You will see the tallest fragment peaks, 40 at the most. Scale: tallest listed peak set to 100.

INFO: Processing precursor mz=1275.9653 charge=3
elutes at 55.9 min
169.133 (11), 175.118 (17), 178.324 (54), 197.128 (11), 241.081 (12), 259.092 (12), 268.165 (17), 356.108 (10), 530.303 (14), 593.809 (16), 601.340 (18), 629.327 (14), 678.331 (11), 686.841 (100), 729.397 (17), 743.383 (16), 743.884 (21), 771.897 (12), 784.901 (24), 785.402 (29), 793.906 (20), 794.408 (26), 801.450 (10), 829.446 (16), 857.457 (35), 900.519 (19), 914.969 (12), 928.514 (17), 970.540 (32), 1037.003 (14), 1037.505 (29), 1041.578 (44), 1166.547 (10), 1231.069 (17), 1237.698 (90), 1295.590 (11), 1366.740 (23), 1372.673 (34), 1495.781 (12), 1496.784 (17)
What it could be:
#1 [TMT6plex]-RGNNSAVGSNADLTIEEDEEEEPVALQQAQQVR, probability 99%
Formula: C154[13C]4H258N47[15N]O62
Calculated mass: 3824.8616 Da
Matched intensity: 88%
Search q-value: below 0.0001
From protein: Caveolae-associated protein 2 (Cavin2, Q63918)
Residues: 355-387
Observed mass: 3824.874 Da
Peaks accounted for: int PV-CO = 169.13, y1 = 175.12, int PV = 197.13, int EE-H2O = 241.08, int EE = 259.09, int PVA = 268.17, y4 = 530.30, b10++ = 593.81, y5 = 601.34, b11++ = 629.33, b12-NH3++ = 678.33, b12++ = 686.84, y6 = 729.40, b13++ = 743.38, b13++ iso1 = 743.88, b14-H2O++ = 784.90, b14-H2O++ iso1 = 785.40, b14++ = 793.91, b14++ iso1 = 794.41, a6 = 801.45, b6 = 829.45, y7 = 857.46, a7 = 900.52, b16++ = 914.97, b7 = 928.51, y8 = 970.54, b18++ = 1037.00, b18++ iso1 = 1037.51, y9 = 1041.58, y11 = 1237.70, y12 = 1366.74, b12 = 1372.67, y13 = 1495.78, y13 iso1 = 1496.78

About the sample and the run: This one is from Mus musculus. Sample conditions: strain: C57BL/6J; material: quadriceps muscle; extract: TiO2 phosphopeptide enrichment (acetyl-lysine flow-through); sex: female; mixed groups: young, aged, aged + Corylin, pooled reference. Peptides were generated by digestion with trypsin. Acquired on Orbitrap Fusion Lumos.